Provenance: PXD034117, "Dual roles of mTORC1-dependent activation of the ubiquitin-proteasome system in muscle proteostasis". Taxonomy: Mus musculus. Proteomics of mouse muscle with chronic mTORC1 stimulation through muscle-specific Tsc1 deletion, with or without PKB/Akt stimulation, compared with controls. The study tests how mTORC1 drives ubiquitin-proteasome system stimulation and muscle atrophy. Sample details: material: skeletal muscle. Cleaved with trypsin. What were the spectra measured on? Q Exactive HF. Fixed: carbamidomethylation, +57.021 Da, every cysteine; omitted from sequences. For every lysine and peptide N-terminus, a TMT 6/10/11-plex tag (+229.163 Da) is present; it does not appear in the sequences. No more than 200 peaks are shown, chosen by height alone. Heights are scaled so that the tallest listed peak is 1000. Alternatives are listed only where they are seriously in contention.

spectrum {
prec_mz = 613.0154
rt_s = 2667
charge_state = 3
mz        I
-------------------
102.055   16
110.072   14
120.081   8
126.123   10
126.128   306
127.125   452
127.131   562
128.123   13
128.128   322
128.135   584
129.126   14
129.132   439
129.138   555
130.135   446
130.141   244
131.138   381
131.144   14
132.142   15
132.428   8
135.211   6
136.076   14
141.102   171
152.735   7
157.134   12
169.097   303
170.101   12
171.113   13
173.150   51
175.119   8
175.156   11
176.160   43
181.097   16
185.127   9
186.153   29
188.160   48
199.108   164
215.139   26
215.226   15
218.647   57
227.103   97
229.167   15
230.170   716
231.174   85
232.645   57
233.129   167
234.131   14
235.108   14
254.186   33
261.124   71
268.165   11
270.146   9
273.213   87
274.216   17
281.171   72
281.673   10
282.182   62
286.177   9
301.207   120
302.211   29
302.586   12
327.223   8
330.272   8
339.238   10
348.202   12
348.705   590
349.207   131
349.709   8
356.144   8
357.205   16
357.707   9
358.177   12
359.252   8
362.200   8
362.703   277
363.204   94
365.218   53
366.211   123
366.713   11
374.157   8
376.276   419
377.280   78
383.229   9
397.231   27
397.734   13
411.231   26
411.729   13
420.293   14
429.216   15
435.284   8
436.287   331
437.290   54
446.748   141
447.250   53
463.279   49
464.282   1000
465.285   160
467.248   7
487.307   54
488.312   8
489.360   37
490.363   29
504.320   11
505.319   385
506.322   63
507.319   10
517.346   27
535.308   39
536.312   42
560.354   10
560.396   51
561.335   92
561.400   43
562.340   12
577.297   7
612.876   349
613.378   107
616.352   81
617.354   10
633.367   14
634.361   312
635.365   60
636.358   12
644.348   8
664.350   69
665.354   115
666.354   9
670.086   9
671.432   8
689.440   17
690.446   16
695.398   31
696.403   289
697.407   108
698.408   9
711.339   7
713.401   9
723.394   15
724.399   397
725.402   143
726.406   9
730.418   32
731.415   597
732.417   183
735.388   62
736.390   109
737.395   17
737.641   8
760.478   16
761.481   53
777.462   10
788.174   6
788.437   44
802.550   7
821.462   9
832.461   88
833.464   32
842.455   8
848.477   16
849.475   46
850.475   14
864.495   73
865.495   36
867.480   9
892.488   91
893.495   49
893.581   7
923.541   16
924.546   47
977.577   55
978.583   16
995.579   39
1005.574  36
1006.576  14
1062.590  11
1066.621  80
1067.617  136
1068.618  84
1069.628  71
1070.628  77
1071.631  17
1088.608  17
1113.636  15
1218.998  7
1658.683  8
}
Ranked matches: {"PHPYPALTPEQ[Deamidated]K": "99%"}
Elemental formula: C80[13C]8H135N17[15N]2O23; Calculated mass: 1836.0187 Da; Error: +3.1 ppm; Matched intensity: 77%; Bond coverage: 11 of 11; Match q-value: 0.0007; Source protein: Fructose-bisphosphate aldolase A (Aldoa, P05064); Position in protein: 2-13; Order taken from the database: none
Peak labels:
376.276  y1
505.319  y2
634.361  y3
731.415  y4
366.211  y4²⁺
832.461  y5
1113.636  y8
327.223  b1
464.282  b2
232.645  b2²⁺
561.335  b3
281.171  b3²⁺
724.399  b4
362.703  b4²⁺
411.231  b5²⁺
892.488  b6
446.748  b6²⁺
1005.574  b7
359.252  y1-NH3
487.307  y2-H2O
616.352  y3-H2O
713.401  y4-H2O
357.205  y4-H2O²⁺
1088.608  b8-H2O
436.287  a2
696.403  a4
864.495  a6
977.577  a7
141.102  internal-PA-CO
157.134  internal-AL-CO
169.097  internal-PA
171.113  internal-TP-CO
181.097  internal-TP-H2O
185.127  internal-AL
199.108  internal-TP
215.139  internal-LT
227.103  internal-PE
233.129  internal-PY-CO
261.124  internal-PY
268.165  internal-ALT-H2O
282.182  internal-PAL
286.177  internal-ALT
356.144  internal-PEQ[Deamidated]
358.177  internal-PYP
383.229  internal-PALT
429.216  internal-PYPA
102.055  imm E
110.072  imm H
136.076  imm Y
230.170  tag ion
126.123  reporter
126.128  reporter
127.125  reporter
127.131  reporter
128.123  reporter
128.128  reporter
128.135  reporter
129.126  reporter
129.132  reporter
129.138  reporter
130.135  reporter
130.141  reporter
131.138  reporter
131.144  reporter
132.142  reporter isotope
170.101  internal-PA isotope
231.174  tag ion isotope
234.131  internal-PY-CO isotope
281.673  b3²⁺ isotope
357.707  y4-H2O²⁺ isotope
363.204  b4²⁺ isotope
366.713  y4²⁺ isotope
377.280  y1 isotope
411.729  b5²⁺ isotope
437.290  a2 isotope
447.250  b6²⁺ isotope
465.285  b2 isotope
488.312  y2-H2O isotope
506.322  y2 isotope
562.340  b3 isotope
617.354  y3-H2O isotope
635.365  y3 isotope
697.407  a4 isotope
698.408  a4 2nd isotope
725.402  b4 isotope
726.406  b4 2nd isotope
732.417  y4 isotope
833.464  y5 isotope
865.495  a6 isotope
893.495  b6 isotope
978.583  a7 isotope
1006.576  b7 isotope